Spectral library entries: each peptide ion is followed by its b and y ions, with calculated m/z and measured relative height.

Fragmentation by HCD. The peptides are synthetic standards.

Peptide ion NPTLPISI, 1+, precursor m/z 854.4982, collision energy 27
[212.103,260] (b2)
[219.134,40] (y2)
[313.151,230] (b3)
[332.218,20] (y3)
[426.235,330] (b4)
[429.271,1000] (y4)
[523.287,50] (b5)
[542.355,150] (y5)
[636.372,80] (b6)
[723.404,40] (b7)
[740.455,60] (y7)

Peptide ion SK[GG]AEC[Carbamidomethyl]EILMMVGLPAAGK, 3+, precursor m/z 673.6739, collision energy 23
[147.113,20] (y1)
[204.134,60] (y2)
[275.171,20] (y3)
[330.177,20] (b2)
[356.721,40] (y8^2)
[401.214,30] (b3)
[410.169,30] (b6^2)
[422.241,50] (y9^2)
[443.261,310] (y5)
[466.711,120] (b7^2)
[487.762,80] (y10^2)
[523.253,280] (b8^2)
[530.257,30] (b4)
[544.304,50] (y11^2)
[556.345,150] (y6)
[588.773,430] (b9^2)
[613.367,1000] (y7)
[654.293,290] (b10^2)
[665.367,40] (y13^2)
[690.288,20] (b5)
[703.827,130] (b11^2)
[712.435,460] (y8)
[732.338,90] (b12^2)
[788.880,40] (b13^2)
[819.330,130] (b6)
[843.476,360] (y9)
[932.414,270] (b7)
[974.516,240] (y10)
[1045.498,220] (b8)
[1087.600,70] (y11)
[1176.539,200] (b9)
[1307.579,90] (b10)

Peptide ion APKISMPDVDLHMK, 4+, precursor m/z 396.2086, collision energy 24
[147.113,80] (y1)
[169.097,30] (b2)
[208.110,10] (y3^2)
[264.652,140] (y4^2)
[278.153,80] (y2)
[297.192,30] (b3)
[314.678,30] (b6^2)
[318.829,460] (y8^3)
[322.165,10] (y5^2)
[371.699,60] (y6^2)
[410.276,30] (b4)
[415.212,80] (y3)
[429.213,70] (y7^2)
[477.739,1000] (y8^2)
[497.308,260] (b5)
[504.263,100] (y13^3)
[528.296,110] (y4)
[628.349,140] (b6)
[643.323,240] (y5)
[742.392,170] (y6)
[857.419,280] (y7)
[954.471,50] (y8)

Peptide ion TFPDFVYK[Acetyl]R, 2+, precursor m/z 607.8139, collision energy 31
[175.119,60] (y1)
[249.123,130] (b2)
[345.224,60] (y2)
[483.756,860] (y7^2)
[508.288,390] (y3)
[557.290,40] (y8^2)
[607.356,310] (y4)
[754.425,620] (y5)
[869.452,480] (y6)
[966.504,1000] (y7)

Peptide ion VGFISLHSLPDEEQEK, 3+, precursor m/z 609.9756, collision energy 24
[147.113,20] (y1)
[157.097,210] (b2)
[276.155,10] (y2)
[304.166,170] (b3)
[377.716,10] (b7^2)
[404.214,20] (y3)
[417.250,30] (b4)
[421.232,50] (b8^2)
[437.693,490] (y7^2)
[477.774,50] (b9^2)
[533.257,30] (y4)
[606.281,110] (y10^2)
[662.299,50] (y5)
[662.823,50] (y11^2)
[706.339,420] (y12^2)
[762.881,400] (y13^2)
[777.326,40] (y6)
[836.415,460] (y14^2)
[841.457,40] (b8)
[864.926,1000] (y15^2)
[874.379,410] (y7)
[954.541,60] (b9)
[987.463,20] (y8)
[1074.495,60] (y9)
[1211.554,20] (y10)

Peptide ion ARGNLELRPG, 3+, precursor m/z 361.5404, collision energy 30
[173.092,270] (y2)
[200.109,20] (b4^2)
[228.146,50] (b2)
[285.167,50] (b3)
[329.193,180] (y3)
[399.210,850] (b4)
[442.277,1000] (y4)
[512.294,360] (b5)
[571.320,360] (y5)
[641.337,70] (b6)
[684.404,10] (y6)

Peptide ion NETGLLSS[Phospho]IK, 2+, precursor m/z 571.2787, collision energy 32
[147.113,360] (y1)
[244.093,980] (b2)
[260.197,290] (y2)
[345.140,170] (b3)
[402.162,120] (b4)
[427.195,100] (y3)
[449.736,70] (y8^2)
[514.227,190] (y4)
[515.246,70] (b5)
[627.311,460] (y5)
[628.330,140] (b6)
[740.395,170] (y6)
[797.417,630] (y7)
[898.465,1000] (y8)

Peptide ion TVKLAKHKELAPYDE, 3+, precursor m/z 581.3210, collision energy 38
[148.060,1000] (y1)
[201.123,250] (b2)
[263.087,860] (y2)
[329.218,70] (b3)
[426.151,40] (y3)
[442.302,220] (b4)
[453.798,30] (b8^2)
[513.340,80] (b5)
[518.319,30] (b9^2)
[523.203,130] (y4)
[574.861,50] (b10^2)
[594.241,20] (y5)
[610.380,370] (b11^2)
[658.906,50] (b12^2)
[740.438,40] (b13^2)
[771.420,10] (y13^2)
[797.951,20] (b14^2)
[906.588,20] (b8)
[1035.631,20] (b9)
[1148.715,20] (b10)
[1219.752,70] (b11)

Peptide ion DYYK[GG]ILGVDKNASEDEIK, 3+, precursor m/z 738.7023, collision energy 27
[147.113,200] (y1)
[260.197,240] (y2)
[279.098,360] (b2)
[389.239,70] (y3)
[442.161,80] (b3)
[504.266,70] (y4)
[517.262,110] (y9^2)
[574.775,180] (y10^2)
[624.309,100] (y11^2)
[652.820,690] (y12^2)
[684.299,160] (b4)
[709.362,780] (y13^2)
[720.341,360] (y6)
[765.904,980] (y14^2)
[791.378,270] (y7)
[797.383,140] (b5)
[886.973,1000] (y15^2)
[905.421,360] (y8)
[910.467,110] (b6)
[913.434,40] (b15^2)
[968.505,930] (y16^2)
[977.955,60] (b16^2)
[1033.516,80] (y9)
[1034.497,40] (b17^2)
[1066.557,70] (b8)
[1148.543,110] (y10)
[1304.633,130] (y12)
[1417.717,80] (y13)

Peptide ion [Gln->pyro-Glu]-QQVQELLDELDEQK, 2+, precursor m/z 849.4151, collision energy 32
[147.113,110] (y1)
[240.098,580] (b2)
[275.171,190] (y2)
[339.166,640] (b3)
[404.214,180] (y3)
[467.225,430] (b4)
[519.241,440] (y4)
[596.267,1000] (b5)
[632.325,270] (y5)
[709.352,220] (b6)
[761.368,310] (y6)
[822.436,30] (b7)
[876.395,840] (y7)
[989.479,800] (y8)
[1102.563,500] (y9)
[1231.605,350] (y10)
[1359.664,80] (y11)

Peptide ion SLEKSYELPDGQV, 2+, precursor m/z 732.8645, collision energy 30
[118.086,30] (y1)
[201.123,140] (b2)
[246.145,80] (y2)
[303.166,60] (y3)
[330.166,70] (b3)
[418.193,20] (y4)
[419.203,20] (b7^2)
[458.261,100] (b4)
[475.745,10] (b8^2)
[515.246,1000] (y5)
[545.293,60] (b5)
[628.330,210] (y6)
[674.325,30] (b12^2)
[708.356,60] (b6)
[837.399,250] (b7)
[950.483,800] (b8)
[1135.563,30] (y10)
[1162.563,70] (b10)
[1219.584,70] (b11)
[1264.606,30] (y11)
[1347.643,20] (b12)

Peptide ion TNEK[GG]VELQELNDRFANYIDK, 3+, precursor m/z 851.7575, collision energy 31
[147.113,120] (y1)
[216.098,240] (b2)
[262.140,280] (y2)
[345.140,130] (b3)
[375.224,80] (y3)
[513.772,40] (y8^2)
[538.287,50] (y4)
[587.278,120] (b4)
[628.307,30] (y10^2)
[652.330,30] (y5)
[684.849,100] (y11^2)
[686.347,80] (b5)
[723.367,30] (y6)
[749.370,100] (y12^2)
[813.400,240] (y13^2)
[815.389,40] (b6)
[842.418,20] (b13^2)
[869.942,360] (y14^2)
[870.436,310] (y7)
[928.473,30] (b7)
[934.463,940] (y15^2)
[951.471,30] (b15^2)
[983.997,1000] (y16^2)
[1008.493,50] (b16^2)
[1026.537,50] (y8)
[1090.024,20] (b17^2)
[1105.066,270] (y17^2)
[1141.564,30] (y9)
[1169.587,130] (y18^2)
[1255.607,30] (y10)
[1497.733,30] (y12)

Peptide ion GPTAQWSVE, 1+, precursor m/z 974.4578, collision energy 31
[155.081,300] (b2)
[247.129,350] (y2)
[256.129,690] (b3)
[327.166,580] (b4)
[455.225,1000] (b5)
[520.240,250] (y4)
[641.304,730] (b6)
[728.336,460] (b7)
[827.405,340] (b8)